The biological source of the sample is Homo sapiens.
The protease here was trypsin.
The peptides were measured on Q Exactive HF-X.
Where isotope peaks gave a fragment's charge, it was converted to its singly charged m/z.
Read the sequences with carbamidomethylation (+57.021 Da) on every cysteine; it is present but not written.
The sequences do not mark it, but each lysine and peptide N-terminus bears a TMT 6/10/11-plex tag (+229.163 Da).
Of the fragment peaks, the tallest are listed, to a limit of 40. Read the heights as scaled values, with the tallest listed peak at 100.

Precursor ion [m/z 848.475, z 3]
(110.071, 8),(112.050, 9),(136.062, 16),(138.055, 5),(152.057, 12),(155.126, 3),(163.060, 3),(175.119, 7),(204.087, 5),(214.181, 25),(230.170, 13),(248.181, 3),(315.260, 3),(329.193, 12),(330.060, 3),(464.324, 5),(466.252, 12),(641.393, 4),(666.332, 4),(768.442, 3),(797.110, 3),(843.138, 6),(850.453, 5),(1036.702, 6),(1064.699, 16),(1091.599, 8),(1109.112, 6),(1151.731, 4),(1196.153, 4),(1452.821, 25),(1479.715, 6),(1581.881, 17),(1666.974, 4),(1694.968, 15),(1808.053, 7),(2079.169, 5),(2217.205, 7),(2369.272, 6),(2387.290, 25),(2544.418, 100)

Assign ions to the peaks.
110.071 is imm. H | 175.119 is y1 | 230.170 is tag ion | 315.260 is a1 | 329.193 is y3 | 464.324 is b4++ | 466.252 is y4 | 666.332 is y6 | 850.453 is y8 | 1036.702 is a5 | 1064.699 is b5 | 1091.599 is y10 | 1151.731 is b6 | 1452.821 is b9 | 1479.715 is y14

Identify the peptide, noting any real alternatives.
INKLHSEGDQLLAAEHPGR (confident)

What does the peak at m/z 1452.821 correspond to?
It is b9 at m/z 1452.821: the first 9 residues (INKLHSEGD), charge 1+.

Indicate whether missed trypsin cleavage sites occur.
Cleavage did not occur after K3; the total is 1.

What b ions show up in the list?
b4, b5, b6 and b9.